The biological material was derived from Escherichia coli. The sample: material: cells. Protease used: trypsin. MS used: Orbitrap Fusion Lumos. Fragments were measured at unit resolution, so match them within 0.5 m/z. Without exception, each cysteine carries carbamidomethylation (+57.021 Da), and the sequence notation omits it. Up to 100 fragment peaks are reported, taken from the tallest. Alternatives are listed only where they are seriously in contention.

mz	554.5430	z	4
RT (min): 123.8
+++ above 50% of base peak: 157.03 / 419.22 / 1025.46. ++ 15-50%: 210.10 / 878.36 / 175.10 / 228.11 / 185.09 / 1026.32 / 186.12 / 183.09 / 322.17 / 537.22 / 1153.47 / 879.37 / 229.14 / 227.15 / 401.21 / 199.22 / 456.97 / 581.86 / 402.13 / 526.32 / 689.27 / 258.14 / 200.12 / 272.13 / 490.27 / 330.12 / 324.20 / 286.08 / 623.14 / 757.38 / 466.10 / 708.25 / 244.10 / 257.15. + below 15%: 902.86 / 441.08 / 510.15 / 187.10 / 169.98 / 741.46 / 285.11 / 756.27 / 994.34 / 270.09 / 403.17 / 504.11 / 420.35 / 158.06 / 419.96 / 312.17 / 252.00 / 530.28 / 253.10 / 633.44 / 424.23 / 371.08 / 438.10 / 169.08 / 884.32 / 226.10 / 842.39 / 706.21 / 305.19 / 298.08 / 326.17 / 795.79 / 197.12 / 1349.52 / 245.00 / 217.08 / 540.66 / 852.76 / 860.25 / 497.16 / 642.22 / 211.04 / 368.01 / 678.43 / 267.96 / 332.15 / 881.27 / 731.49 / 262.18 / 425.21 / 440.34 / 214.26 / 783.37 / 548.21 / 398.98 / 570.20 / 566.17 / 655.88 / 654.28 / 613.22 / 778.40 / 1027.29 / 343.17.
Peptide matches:
1) ALLNVDKLSVHFGDESAPFR	0.99
Monoisotopic mass: 2214.1433 Da
Precursor error: -0.2 ppm
Explained intensity: 33%
Bond coverage: 10 of 19
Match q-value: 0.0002
Protein match: Dipeptide transport ATP-binding protein DppD (dppD, P0AAG1)
Residues: 2-21
Organism: Escherichia coli
Neutral mass: 2214.143 Da
Order taken from the database: A1-L2, L3-K7, L8-V10, G13-D14, E15-S16
What each peak is: 157.03 (a2+ or y1-H2O+); 419.22 (y3+); 1025.46 (y9+); 210.10 (y3++); 878.36 (y8+); 175.10 (y1+); 185.09 (b2+); 1026.32 (y9+ isotope); 322.17 (y2+); 879.37 (y8+ isotope); 401.21 (y3-H2O+); 581.86 (y10++); 490.27 (y4+); 706.21 (y6+); 731.49 (y13++)